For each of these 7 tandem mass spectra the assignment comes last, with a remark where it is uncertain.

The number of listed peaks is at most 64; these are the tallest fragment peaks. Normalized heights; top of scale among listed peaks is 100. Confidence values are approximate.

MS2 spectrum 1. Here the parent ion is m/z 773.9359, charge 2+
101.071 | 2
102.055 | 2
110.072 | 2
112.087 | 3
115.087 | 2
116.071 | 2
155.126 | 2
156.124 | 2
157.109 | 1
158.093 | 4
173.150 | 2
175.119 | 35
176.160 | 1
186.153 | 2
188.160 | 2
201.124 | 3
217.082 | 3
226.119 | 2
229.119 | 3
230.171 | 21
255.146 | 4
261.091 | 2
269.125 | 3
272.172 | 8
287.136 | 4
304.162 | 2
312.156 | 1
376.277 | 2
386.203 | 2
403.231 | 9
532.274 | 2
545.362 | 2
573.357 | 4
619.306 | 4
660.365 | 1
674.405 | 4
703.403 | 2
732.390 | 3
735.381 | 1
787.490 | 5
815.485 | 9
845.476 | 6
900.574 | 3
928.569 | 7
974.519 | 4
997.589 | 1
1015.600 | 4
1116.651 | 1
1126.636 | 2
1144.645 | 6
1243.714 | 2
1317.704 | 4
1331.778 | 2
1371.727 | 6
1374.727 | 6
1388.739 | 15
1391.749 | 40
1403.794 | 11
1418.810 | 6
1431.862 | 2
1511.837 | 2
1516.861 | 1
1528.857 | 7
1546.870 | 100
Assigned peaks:
1546.870: p
175.119: y1
230.171: whole tag
403.231: y3
815.485: b6
928.569: b7
1144.645: b9
845.476: y7
1418.810: y10
787.490: a6
158.093: y1-17
287.136: y2-17
573.357: b4
619.306: y5
974.519: y8
1015.600: b8
112.087: imm. R-17
732.390: y6
900.574: a7
304.162: y2
102.055: imm. E
1126.636: b9-18
1331.778: y9
1243.714: b10
386.203: y3-17
545.362: a4
101.071: a2
532.274: y4
1116.651: a9
157.109: y1-18
997.589: b8-18
Rank 1: GASK[+229.1629]EILSEVER [0.99]
Explained intensity: 63% | Cleavages seen: 10 of 11 | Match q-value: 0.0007 | Order taken from the database: G1-A2

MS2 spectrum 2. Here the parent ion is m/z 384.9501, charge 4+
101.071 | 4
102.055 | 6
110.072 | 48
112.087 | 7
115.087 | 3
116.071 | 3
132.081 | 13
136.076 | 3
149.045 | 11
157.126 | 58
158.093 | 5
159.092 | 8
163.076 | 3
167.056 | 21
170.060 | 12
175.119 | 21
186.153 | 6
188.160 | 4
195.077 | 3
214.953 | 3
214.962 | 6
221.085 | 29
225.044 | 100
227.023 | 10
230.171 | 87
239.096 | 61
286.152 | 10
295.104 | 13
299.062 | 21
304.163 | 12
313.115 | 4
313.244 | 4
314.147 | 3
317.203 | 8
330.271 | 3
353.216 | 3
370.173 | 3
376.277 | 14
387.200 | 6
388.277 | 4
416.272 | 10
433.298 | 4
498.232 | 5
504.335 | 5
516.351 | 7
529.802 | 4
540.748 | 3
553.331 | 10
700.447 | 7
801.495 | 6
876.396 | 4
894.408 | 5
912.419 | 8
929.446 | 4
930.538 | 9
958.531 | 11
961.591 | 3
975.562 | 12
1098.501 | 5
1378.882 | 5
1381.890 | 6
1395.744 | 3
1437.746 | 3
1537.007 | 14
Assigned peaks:
230.171: whole tag
175.119: y1
304.163: y2
958.531: b5
286.152: y2-18
930.538: a5
159.092: imm. W
516.351: a2
112.087: imm. R-17
700.447: b3
387.200: y3-64
102.055: imm. E
158.093: y1-17
929.446: y7-64
101.071: imm. Q
330.271: a1
Rank 1: K[+229.1629]WREEQM[+15.9949]ER [0.55]

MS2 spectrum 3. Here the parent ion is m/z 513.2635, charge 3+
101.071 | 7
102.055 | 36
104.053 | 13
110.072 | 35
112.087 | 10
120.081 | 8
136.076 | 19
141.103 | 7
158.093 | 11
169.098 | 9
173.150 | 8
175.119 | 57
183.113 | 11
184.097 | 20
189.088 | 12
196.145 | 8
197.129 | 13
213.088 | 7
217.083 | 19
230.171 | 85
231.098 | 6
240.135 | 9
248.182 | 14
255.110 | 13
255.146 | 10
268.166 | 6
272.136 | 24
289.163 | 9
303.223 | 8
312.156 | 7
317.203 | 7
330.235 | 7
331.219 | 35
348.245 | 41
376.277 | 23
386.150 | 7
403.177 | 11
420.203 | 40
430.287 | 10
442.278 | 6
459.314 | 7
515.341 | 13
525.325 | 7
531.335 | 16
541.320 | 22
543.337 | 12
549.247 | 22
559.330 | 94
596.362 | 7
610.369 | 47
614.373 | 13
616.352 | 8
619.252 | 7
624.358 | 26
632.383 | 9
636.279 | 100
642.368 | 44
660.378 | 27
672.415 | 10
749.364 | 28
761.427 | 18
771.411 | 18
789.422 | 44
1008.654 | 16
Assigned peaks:
636.279: y5
559.330: b2
230.171: whole tag
175.119: y1
789.422: b4
642.368: b3-18
420.203: y3
102.055: imm. E
331.219: b1
749.364: y6
660.378: b3
272.136: y2-17
549.247: y4
541.320: b2-18
217.083: internal SE
771.411: b4-18
761.427: a4
531.335: a2
104.053: imm. M
189.088: internal SE-28
158.093: y1-17
403.177: y3-17
112.087: imm. R-17
632.383: a3
289.163: y2
303.223: a1
213.088: internal TE-18
619.252: y5-17
231.098: internal TE
Rank 1: [+229.1629]-TK[+100.0160]TEISEMNR [0.90]
Explained intensity: 64% | Cleavages seen: 9 of 9 | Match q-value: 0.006 | Order taken from the database: none

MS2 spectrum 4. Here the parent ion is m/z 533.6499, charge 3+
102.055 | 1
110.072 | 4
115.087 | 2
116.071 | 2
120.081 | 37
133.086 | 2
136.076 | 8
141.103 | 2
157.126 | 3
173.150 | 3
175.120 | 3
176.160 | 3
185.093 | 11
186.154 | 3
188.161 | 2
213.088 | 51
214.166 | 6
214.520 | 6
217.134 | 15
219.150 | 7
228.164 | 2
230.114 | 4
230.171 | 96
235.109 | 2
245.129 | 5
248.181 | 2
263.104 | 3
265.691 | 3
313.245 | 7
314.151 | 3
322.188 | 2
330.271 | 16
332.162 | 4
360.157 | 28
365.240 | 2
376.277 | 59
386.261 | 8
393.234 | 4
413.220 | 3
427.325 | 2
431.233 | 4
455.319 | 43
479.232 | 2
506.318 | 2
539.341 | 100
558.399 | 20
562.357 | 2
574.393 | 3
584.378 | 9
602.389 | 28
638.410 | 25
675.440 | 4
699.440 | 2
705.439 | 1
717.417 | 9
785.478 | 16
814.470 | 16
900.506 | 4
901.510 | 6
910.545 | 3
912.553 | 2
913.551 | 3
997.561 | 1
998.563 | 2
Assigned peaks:
539.341: y2
230.171: whole tag
376.277: y1
213.088: internal PD
455.319: b2
120.081: imm. F
602.389: b3
360.157: internal FPD
638.410: y3
330.271: a1
785.478: y4
814.470: b5
217.134: internal PF-28
185.093: internal PD-28
584.378: b3-18
136.076: imm. Y
245.129: internal PF
900.506: y5
574.393: a3
263.104: internal DF
235.109: internal DF-28
699.440: b4
427.325: a2
228.164: b2^2
997.561: y6
Rank 1: K[+229.1629]PFPDFVYK[+229.1629] [0.95]
Explained intensity: 80% | Cleavages seen: 7 of 8 | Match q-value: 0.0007 | Order taken from the database: K1-P2

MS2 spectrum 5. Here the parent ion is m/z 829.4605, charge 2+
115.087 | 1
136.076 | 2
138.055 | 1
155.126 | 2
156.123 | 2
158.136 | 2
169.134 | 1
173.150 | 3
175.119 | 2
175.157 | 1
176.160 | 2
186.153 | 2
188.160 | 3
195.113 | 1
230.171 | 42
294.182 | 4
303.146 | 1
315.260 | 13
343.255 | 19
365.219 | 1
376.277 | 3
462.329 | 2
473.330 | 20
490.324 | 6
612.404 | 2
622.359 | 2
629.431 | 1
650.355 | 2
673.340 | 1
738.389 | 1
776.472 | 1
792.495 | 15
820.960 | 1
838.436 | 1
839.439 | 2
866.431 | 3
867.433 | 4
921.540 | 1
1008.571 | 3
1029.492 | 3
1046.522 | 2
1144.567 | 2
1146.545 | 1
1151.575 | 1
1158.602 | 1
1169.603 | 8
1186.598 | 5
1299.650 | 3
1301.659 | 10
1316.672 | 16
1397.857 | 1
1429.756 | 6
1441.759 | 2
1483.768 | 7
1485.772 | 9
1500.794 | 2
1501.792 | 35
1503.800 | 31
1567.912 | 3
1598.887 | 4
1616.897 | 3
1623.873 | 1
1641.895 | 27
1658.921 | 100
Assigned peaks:
230.171: whole tag
473.330: y2
343.255: b1
792.495: y4
315.260: a1
490.324: b2
1008.571: y6
866.431: b5
376.277: y1
1029.492: b6
136.076: imm. Y
650.355: b3
622.359: a3
462.329: a2
612.404: y3-17
1151.575: y7-17
838.436: a5
629.431: y3
921.540: y5
Rank 1: [+229.1629]-LFC[+57.0215]SEYRPK[+229.1629] [0.99]
Explained intensity: 31% | Cleavages seen: 8 of 8 | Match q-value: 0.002 | Order taken from the database: none

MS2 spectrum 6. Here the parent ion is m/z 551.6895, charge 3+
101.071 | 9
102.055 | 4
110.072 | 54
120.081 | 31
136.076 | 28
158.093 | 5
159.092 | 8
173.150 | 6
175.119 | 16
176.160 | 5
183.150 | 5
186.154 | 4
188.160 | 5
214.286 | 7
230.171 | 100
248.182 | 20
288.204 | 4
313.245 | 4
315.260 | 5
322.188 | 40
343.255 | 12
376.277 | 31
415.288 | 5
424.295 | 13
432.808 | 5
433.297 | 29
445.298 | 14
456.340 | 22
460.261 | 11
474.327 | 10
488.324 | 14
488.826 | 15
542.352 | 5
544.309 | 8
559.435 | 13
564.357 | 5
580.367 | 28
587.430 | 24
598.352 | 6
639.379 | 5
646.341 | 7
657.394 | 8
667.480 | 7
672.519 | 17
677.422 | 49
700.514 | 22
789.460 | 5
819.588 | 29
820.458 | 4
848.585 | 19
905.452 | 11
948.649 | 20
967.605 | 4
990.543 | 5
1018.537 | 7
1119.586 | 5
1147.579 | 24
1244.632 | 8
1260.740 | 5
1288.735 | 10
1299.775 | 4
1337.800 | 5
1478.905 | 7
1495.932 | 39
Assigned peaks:
230.171: whole tag
677.422: y4
120.081: imm. F
376.277: y1
819.588: a3
433.297: y2
580.367: y3
587.430: b1
700.514: b2
672.519: a2
488.826: b4^2+i
488.324: b4^2
559.435: a1
424.295: b3^2
101.071: imm. Q
415.288: b3-18^2
Rank 1: [+229.1629]-K[+229.1629]LFQPFGK[+229.1629] selected as M+1 [0.99]
Explained intensity: 45% | Cleavages seen: 7 of 7 | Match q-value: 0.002 | Order taken from the database: none

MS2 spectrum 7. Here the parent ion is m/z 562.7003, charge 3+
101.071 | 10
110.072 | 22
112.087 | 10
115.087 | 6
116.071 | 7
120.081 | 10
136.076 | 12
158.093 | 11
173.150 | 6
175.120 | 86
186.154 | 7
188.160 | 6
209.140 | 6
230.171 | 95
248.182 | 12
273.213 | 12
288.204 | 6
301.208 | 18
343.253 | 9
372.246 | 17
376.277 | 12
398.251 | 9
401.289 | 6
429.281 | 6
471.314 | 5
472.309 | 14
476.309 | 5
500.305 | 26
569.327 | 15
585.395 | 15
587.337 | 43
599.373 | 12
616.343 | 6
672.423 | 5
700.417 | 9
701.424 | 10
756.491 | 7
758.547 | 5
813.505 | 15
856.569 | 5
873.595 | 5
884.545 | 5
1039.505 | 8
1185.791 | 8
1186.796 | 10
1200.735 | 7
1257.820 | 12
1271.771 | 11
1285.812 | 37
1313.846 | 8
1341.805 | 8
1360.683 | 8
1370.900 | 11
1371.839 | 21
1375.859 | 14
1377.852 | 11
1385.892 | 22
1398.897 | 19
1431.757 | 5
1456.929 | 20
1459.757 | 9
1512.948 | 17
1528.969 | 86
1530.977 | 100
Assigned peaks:
230.171: whole tag
175.120: y1
587.337: b4
500.305: b3
301.208: b1
372.246: b2
585.395: internal LNK[+229.1629]
569.327: b4-18
813.505: b6
472.309: a3
273.213: a1
158.093: y1-17
112.087: imm. R-17
701.424: b5+i
1186.796: y8+i
101.071: imm. Q
700.417: b5
1313.846: y9
1185.791: y8
288.204: y2
401.289: y3
758.547: y4
672.423: a5
Rank 1: [+229.1629]-AAQSLLNK[+229.1629]LIR selected as M+1 [0.99]
Explained intensity: 43% | Cleavages seen: 10 of 10 | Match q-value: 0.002 | Order taken from the database: none

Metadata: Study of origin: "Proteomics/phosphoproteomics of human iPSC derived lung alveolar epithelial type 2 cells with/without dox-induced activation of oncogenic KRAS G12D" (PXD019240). The biological source of the sample is Homo sapiens. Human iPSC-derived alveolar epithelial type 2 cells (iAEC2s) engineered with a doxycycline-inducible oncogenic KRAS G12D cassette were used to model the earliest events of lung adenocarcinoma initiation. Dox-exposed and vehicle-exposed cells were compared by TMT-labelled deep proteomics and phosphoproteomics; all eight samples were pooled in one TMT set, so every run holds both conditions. For digestion, trypsin was used. MS/MS acquired on Q Exactive HF-X. Fragment peaks have been charge-reduced to 1+ wherever their charge could be determined.